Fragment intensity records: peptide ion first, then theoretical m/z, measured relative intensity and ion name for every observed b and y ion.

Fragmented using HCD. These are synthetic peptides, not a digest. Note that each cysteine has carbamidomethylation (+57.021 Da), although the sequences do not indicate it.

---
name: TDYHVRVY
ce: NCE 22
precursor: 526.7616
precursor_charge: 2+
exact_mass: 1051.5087
ms2:
- [182.081, 0.30, "y1"]
- [217.082, 0.11, "b2"]
- [281.150, 0.05, "y2"]
- [337.193, 0.20, "y5^2+"]
- [380.145, 0.08, "b3"]
- [386.690, 0.11, "b6^2+"]
- [418.724, 1.00, "y6^2+"]
- [436.225, 0.46, "b7^2+"]
- [437.251, 0.19, "y3"]
- [476.238, 0.11, "y7^2+"]
- [517.204, 0.12, "b4"]
- [536.319, 0.29, "y4"]
- [616.273, 0.11, "b5"]
- [673.378, 0.26, "y5"]
- [772.374, 0.07, "b6"]
- [836.441, 0.14, "y6"]
- [871.442, 0.09, "b7"]
- [951.468, 0.02, "y7"]

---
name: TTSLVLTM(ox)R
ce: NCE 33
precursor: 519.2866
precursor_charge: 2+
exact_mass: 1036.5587
ms2:
- [203.103, 0.72, "b2"]
- [268.647, 0.01, "y4^2+"]
- [290.135, 0.15, "b3"]
- [318.181, 0.05, "y5^2+"]
- [322.154, 0.07, "y2"]
- [374.723, 0.02, "y6^2+"]
- [403.219, 0.12, "b4"]
- [418.239, 0.01, "y7^2+"]
- [423.202, 0.49, "y3"]
- [468.763, 0.01, "y8^2+"]
- [502.287, 0.03, "b5"]
- [536.286, 1.00, "y4"]
- [615.371, 0.01, "b6"]
- [635.354, 0.77, "y5"]
- [716.419, 0.01, "b7"]
- [748.439, 0.22, "y6"]
- [835.471, 0.63, "y7"]
- [936.518, 0.03, "y8"]

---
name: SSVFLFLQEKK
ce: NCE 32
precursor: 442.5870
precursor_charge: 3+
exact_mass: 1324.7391
ms2:
- [138.108, 0.01, "y2^2+"]
- [147.113, 0.16, "y1"]
- [175.071, 0.38, "b2"]
- [274.140, 0.06, "b3"]
- [275.208, 0.30, "y2"]
- [323.200, 0.03, "y5^2+"]
- [396.734, 0.17, "y6^2+"]
- [404.250, 0.15, "y3"]
- [421.208, 0.05, "b4"]
- [453.276, 0.23, "y7^2+"]
- [526.811, 0.32, "y8^2+"]
- [532.309, 0.28, "y4"]
- [534.292, 0.03, "b5"]
- [576.345, 0.07, "y9^2+"]
- [619.861, 0.02, "y10^2+"]
- [645.393, 0.55, "y5"]
- [792.461, 1.00, "y6"]
- [905.545, 0.51, "y7"]
- [1052.614, 0.18, "y8"]

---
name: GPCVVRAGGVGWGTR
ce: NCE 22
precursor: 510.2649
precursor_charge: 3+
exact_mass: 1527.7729
ms2:
- [155.081, 0.13, "b2"]
- [175.119, 0.03, "y1"]
- [260.137, 0.02, "y4^2+"]
- [288.648, 0.03, "y5^2+"]
- [315.112, 0.22, "b3"]
- [333.188, 0.10, "y3"]
- [335.179, 0.05, "b6^2+"]
- [338.182, 0.01, "y6^2+"]
- [370.697, 0.02, "b7^2+"]
- [399.208, 0.01, "b8^2+"]
- [414.181, 0.07, "b4"]
- [427.719, 0.06, "b9^2+"]
- [477.253, 0.12, "b10^2+"]
- [505.764, 0.05, "b11^2+"]
- [508.773, 0.16, "y10^2+"]
- [519.267, 0.07, "y4"]
- [558.307, 0.56, "y11^2+"]
- [576.289, 0.25, "y5"]
- [598.803, 0.01, "b12^2+"]
- [607.841, 0.75, "y12^2+"]
- [669.350, 0.01, "b6"]
- [675.357, 0.01, "y6"]
- [687.857, 1.00, "y13^2+"]
- [732.379, 0.04, "y7"]
- [789.400, 0.03, "y8"]
- [797.409, 0.01, "b8"]
- [854.430, 0.04, "b9"]
- [860.437, 0.03, "y9"]
- [953.499, 0.03, "b10"]
- [1010.520, 0.02, "b11"]

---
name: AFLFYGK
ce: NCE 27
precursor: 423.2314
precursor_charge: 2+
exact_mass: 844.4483
ms2:
- [147.113, 0.11, "y1"]
- [204.134, 0.28, "y2"]
- [219.113, 0.38, "b2"]
- [314.179, 0.03, "y5^2+"]
- [332.197, 0.04, "b3"]
- [367.198, 0.52, "y3"]
- [387.713, 0.03, "y6^2+"]
- [514.266, 0.55, "y4"]
- [627.350, 1.00, "y5"]
- [774.419, 0.14, "y6"]

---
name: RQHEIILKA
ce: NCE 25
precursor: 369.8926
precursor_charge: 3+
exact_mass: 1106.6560
ms2:
- [211.617, 0.44, "b3^2+"]
- [218.150, 0.42, "y2"]
- [276.138, 1.00, "b4^2+"]
- [285.167, 0.17, "b2"]
- [331.234, 0.35, "y3"]
- [332.680, 0.98, "b5^2+"]
- [389.222, 0.84, "b6^2+"]
- [422.226, 0.70, "b3"]
- [444.318, 0.35, "y4"]
- [445.764, 0.21, "b7^2+"]
- [551.268, 0.45, "b4"]
- [557.402, 0.31, "y5"]
- [664.353, 0.52, "b5"]
- [686.445, 0.12, "y6"]
- [777.437, 0.47, "b6"]
- [890.521, 0.18, "b7"]

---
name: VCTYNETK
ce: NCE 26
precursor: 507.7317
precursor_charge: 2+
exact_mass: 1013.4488
ms2:
- [147.113, 0.06, "y1"]
- [248.160, 0.20, "y2"]
- [260.106, 0.82, "b2"]
- [361.154, 0.05, "b3"]
- [377.203, 0.09, "y3"]
- [458.197, 0.41, "y7^2+"]
- [491.246, 0.06, "y4"]
- [654.309, 0.20, "y5"]
- [755.357, 1.00, "y6"]
- [915.388, 0.29, "y7"]

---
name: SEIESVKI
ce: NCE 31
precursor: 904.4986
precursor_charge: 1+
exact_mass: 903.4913
ms2:
- [217.082, 0.66, "b2"]
- [260.197, 1.00, "y2"]
- [330.166, 0.94, "b3"]
- [359.265, 0.20, "y3"]
- [446.297, 0.44, "y4"]
- [459.209, 0.44, "b4"]
- [546.241, 0.48, "b5"]
- [575.340, 0.22, "y5"]
- [645.309, 0.14, "b6"]
- [688.424, 0.17, "y6"]
- [773.404, 0.04, "b7"]

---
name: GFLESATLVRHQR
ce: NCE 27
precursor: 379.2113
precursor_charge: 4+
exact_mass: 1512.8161
ms2:
- [175.119, 0.58, "y1"]
- [205.097, 0.23, "b2"]
- [303.851, 0.03, "y7^3+"]
- [348.207, 0.38, "y5^2+"]
- [404.749, 0.75, "y6^2+"]
- [440.236, 0.14, "y3"]
- [455.272, 0.64, "y7^2+"]
- [490.791, 0.19, "y8^2+"]
- [534.307, 1.00, "y9^2+"]
- [598.828, 0.52, "y10^2+"]
- [606.330, 0.04, "b11^2+"]

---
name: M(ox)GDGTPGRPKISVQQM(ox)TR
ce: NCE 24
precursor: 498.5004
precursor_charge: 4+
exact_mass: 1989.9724
ms2:
- [205.064, 0.12, "b2"]
- [212.105, 0.02, "y3^2+"]
- [276.167, 0.08, "y2"]
- [320.091, 0.05, "b3"]
- [340.163, 0.04, "y5^2+"]
- [389.697, 0.04, "y6^2+"]
- [423.202, 0.15, "y3"]
- [438.227, 0.06, "b13^3+"]
- [480.914, 0.05, "b14^3+"]
- [505.280, 0.38, "y13^3+"]
- [507.245, 0.03, "b10^2+"]
- [538.963, 0.03, "y14^3+"]
- [551.261, 0.32, "y4"]
- [553.803, 0.09, "y9^2+"]
- [557.970, 0.35, "y15^3+"]
- [563.787, 0.03, "b11^2+"]
- [572.612, 0.03, "b16^3+"]
- [596.312, 0.44, "y16^3+"]
- [615.320, 1.00, "y17^3+"]
- [679.319, 0.15, "y5"]
- [757.417, 0.10, "y13^2+"]
- [778.388, 0.05, "y6"]

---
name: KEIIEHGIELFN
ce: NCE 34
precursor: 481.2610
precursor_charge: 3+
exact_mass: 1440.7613
ms2:
- [133.061, 1.00, "y1"]
- [258.145, 0.03, "b2"]
- [280.129, 0.07, "y2"]
- [371.229, 0.04, "b3"]
- [375.711, 0.07, "b6^2+"]
- [404.222, 0.32, "b7^2+"]
- [460.764, 0.18, "b8^2+"]
- [484.313, 0.02, "b4"]
- [525.285, 0.64, "b9^2+"]
- [581.827, 0.12, "b10^2+"]
- [613.356, 0.02, "b5"]
- [655.361, 0.01, "b11^2+"]
- [750.414, 0.04, "b6"]
- [807.436, 0.07, "b7"]
- [829.420, 0.01, "y7"]
- [920.520, 0.03, "b8"]
- [1049.563, 0.10, "b9"]
- [1162.647, 0.03, "b10"]

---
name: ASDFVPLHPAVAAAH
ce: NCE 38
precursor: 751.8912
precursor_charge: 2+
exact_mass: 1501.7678
ms2:
- [156.077, 1.00, "y1"]
- [159.076, 0.06, "b2"]
- [227.114, 0.21, "y2"]
- [274.103, 0.74, "b3"]
- [298.151, 0.06, "y3"]
- [318.677, 0.03, "y7^2+"]
- [369.188, 0.11, "y4"]
- [387.206, 0.10, "y8^2+"]
- [421.172, 0.17, "b4"]
- [468.257, 0.07, "y5"]
- [520.240, 0.04, "b5"]
- [539.294, 0.04, "y6"]
- [603.319, 0.01, "b12^2+"]
- [617.293, 0.01, "b6"]
- [636.346, 0.48, "y7"]
- [773.405, 0.08, "y8"]
- [867.436, 0.03, "b8"]
- [886.489, 0.02, "y9"]
- [983.542, 0.17, "y10"]
- [1035.526, 0.01, "b10"]
- [1082.611, 0.01, "y11"]
- [1205.631, 0.01, "b12"]
- [1276.668, 0.01, "b13"]
- [1347.706, 0.01, "b14"]

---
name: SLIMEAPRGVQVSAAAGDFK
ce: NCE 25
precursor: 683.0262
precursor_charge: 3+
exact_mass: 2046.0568
ms2:
- [147.113, 0.02, "y1"]
- [201.123, 0.48, "b2"]
- [294.181, 0.11, "y2"]
- [314.207, 0.39, "b3"]
- [383.690, 0.01, "y8^2+"]
- [433.224, 0.01, "y9^2+"]
- [445.248, 0.04, "b4"]
- [466.230, 0.03, "y4"]
- [497.254, 0.01, "y10^2+"]
- [537.267, 0.05, "y5"]
- [574.291, 0.04, "b5"]
- [575.299, 0.01, "y12^2+"]
- [591.819, 0.02, "b11^2+"]
- [608.304, 0.07, "y6"]
- [641.353, 0.03, "b12^2+"]
- [645.328, 0.03, "b6"]
- [653.349, 0.02, "y13^2+"]
- [679.341, 0.05, "y7"]
- [684.869, 0.01, "b13^2+"]
- [701.875, 0.28, "y14^2+"]
- [737.394, 0.40, "y15^2+"]
- [766.373, 0.11, "y8"]
- [801.915, 0.70, "y16^2+"]
- [865.441, 0.05, "y9"]
- [867.436, 1.00, "y17^2+"]
- [923.978, 0.42, "y18^2+"]
- [993.500, 0.02, "y10"]
- [1054.571, 0.01, "b10"]
- [1182.630, 0.01, "b11"]

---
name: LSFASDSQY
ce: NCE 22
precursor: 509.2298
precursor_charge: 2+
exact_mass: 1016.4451
ms2:
- [182.081, 1.00, "y1"]
- [201.123, 0.24, "b2"]
- [310.140, 0.08, "y2"]
- [397.172, 0.12, "y3"]
- [621.288, 0.17, "b6"]
- [708.320, 0.11, "b7"]
- [817.336, 0.19, "y7"]
- [836.378, 0.41, "b8"]